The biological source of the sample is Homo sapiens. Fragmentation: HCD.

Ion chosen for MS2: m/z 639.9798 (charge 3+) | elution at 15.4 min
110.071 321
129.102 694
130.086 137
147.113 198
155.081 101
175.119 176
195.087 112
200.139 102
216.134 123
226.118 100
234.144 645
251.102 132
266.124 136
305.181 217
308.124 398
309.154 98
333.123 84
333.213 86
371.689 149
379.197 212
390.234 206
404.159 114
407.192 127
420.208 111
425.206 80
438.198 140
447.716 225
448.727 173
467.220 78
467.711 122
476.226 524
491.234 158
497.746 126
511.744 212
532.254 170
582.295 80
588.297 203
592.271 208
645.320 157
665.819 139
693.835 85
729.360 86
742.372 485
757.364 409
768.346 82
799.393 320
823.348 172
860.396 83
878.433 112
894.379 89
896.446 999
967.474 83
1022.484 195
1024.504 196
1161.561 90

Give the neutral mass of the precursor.
The value is 1916.918 Da, the product of (m/z − 1.00728) and 3.

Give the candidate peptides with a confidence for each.
KATC[Carbamidomethyl]APQHGAPGPGPADASK (0.99)

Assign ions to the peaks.
110.071	H immonium
129.102	y1-18
130.086	y1-17
147.113	y1
155.081	int PG
195.087	int HG
200.139	b2
216.134	y2-18
226.118	int PQ
234.144	y2
266.124	int QH
305.181	y3
309.154	int PGPG
333.123	int ATC[Carbamidomethyl]
371.689	y8(2+)
404.159	int ATC[Carbamidomethyl]A
420.208	y4
438.198	int PGPAD
447.716	b8(2+)
448.727	y10(2+)
467.220	b9-18(2+)
467.711	b9-17(2+)
476.226	b9(2+)
491.234	int PQHGA
511.744	b10(2+)
532.254	b5
588.297	y6
645.320	y7
665.819	b14(2+)
693.835	y15(2+)
729.360	y16(2+)
742.372	y8
757.364	b7
799.393	y9
878.433	y10-18
896.446	y10
967.474	y11
1022.484	b10
1024.504	y12
1161.561	y13

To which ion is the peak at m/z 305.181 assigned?
m/z 305.181: y3, the last 3 residues (ASK), charge 1+.

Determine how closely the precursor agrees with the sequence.
The calculated value is m/z 639.9794, and the resulting error is +0.7 ppm.